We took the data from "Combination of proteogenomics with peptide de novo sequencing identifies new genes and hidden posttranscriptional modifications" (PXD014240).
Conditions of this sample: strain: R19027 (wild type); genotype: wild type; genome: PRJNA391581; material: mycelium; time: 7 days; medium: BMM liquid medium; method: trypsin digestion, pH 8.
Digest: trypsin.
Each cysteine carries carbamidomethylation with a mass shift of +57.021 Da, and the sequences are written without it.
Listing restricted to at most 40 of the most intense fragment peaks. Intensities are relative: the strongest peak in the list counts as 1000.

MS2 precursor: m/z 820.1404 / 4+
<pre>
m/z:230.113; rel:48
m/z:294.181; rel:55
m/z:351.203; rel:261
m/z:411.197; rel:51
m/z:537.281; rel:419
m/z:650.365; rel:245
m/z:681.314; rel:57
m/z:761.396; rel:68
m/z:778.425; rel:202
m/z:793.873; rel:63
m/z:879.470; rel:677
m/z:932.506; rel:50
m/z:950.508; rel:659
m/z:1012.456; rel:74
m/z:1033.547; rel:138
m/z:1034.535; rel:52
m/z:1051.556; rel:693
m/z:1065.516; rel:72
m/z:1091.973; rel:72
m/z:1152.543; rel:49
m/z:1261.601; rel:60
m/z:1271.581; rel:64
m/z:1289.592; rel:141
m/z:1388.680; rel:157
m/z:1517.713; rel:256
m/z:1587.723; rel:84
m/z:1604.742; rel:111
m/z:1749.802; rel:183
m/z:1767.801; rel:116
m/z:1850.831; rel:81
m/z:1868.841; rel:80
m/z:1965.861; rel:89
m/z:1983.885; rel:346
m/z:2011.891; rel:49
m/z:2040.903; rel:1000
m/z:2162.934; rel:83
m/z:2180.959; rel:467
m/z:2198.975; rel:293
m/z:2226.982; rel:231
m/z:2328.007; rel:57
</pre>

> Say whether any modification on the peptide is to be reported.
Nope.

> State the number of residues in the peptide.
29 residues long.

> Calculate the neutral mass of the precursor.
First m/z − 1.00728, then × 4: 3276.532 Da.

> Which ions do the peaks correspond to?
294.181 -> y2 +FK | 351.203 -> y3 +G | 537.281 -> y4 +W | 650.365 -> y5 +I | 778.425 -> y6 +Q | 879.470 -> y7 +T | 950.508 -> y8 +A | 1051.556 -> y9 +T | 411.197 -> b8^2+ | 1065.516 -> b10 +ML | 1152.543 -> b11 +S | 1289.592 -> b12 +H | 1388.680 -> b13 +V | 1517.713 -> b14 +E | 1604.742 -> b15 +S | 1767.801 -> b16 +Y | 1868.841 -> b17 +T | 1983.885 -> b18 +D | 2040.903 -> b19 +G | 2226.982 -> b20 +W | 761.396 -> y6-NH3 | 932.506 -> y8-H2O | 1033.547 -> y9-H2O | 1034.535 -> y9-NH3 | 1271.581 -> b12-H2O | 1587.723 -> b15-NH3 | 793.873 -> b15-H2O^2+ | 1749.802 -> b16-H2O | 1850.831 -> b17-H2O | 1965.861 -> b18-H2O | 1261.601 -> a12 | 2198.975 -> a20 | 230.113 -> int. TQ

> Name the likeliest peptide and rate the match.
KGPNGETHMLSHVESYTDGWTATQIWGFK [99%]

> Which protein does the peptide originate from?
Lccl domain-containing protein (SMACR_05177, A0A8S8ZSJ7), residues 136 to 164.

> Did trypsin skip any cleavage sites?
1; cleavage was missed after K1.

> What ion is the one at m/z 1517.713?
m/z: 1517.713 | Ion: b14 | Description: the first 14 residues (KGPNGETHMLSHVE), charge 1+